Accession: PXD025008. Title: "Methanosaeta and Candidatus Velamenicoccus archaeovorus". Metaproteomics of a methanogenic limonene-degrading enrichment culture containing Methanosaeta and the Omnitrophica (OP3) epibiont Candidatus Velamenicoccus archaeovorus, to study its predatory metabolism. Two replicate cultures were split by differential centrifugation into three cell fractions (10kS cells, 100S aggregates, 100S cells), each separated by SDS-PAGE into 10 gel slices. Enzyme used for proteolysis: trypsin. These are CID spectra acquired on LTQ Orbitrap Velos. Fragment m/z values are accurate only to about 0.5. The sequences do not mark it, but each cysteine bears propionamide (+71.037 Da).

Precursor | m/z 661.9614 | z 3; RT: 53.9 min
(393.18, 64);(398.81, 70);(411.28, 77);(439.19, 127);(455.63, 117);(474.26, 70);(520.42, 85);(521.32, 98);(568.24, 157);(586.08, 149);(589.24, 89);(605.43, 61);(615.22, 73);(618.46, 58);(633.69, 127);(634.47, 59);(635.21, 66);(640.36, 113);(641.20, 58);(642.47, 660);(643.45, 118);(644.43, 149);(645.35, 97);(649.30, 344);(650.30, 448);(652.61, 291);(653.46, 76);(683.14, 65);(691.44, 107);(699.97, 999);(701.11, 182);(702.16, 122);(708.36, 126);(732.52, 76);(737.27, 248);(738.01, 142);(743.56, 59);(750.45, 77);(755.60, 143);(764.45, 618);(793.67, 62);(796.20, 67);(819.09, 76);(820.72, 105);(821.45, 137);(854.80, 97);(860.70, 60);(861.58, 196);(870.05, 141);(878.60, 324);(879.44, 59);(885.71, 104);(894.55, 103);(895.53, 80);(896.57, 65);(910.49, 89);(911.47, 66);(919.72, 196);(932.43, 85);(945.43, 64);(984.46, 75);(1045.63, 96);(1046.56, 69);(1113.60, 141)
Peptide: EVDLEDPFENM[Oxidation]GAQM[Oxidation]VK
Estimated confidence: high, 99%
Not ruled out: none close
Modified residues: oxidation on M11 and oxidation on M15
Calculated mass: 1982.8601 Da
Error: +1.1 ppm
Matched intensity: 41%
Observed mass: 1982.862 Da
Identified fragments:
393.18  y3
455.63  y8^2
520.42  y9^2
521.32  y4
586.08  b5
642.47  y11^2
649.30  y6
683.14  b6-18
699.97  y12^2
764.45  y13^2
820.72  y14^2
860.70  b15-18^2
878.60  y15^2
910.49  b16-18^2 or y8
945.43  b8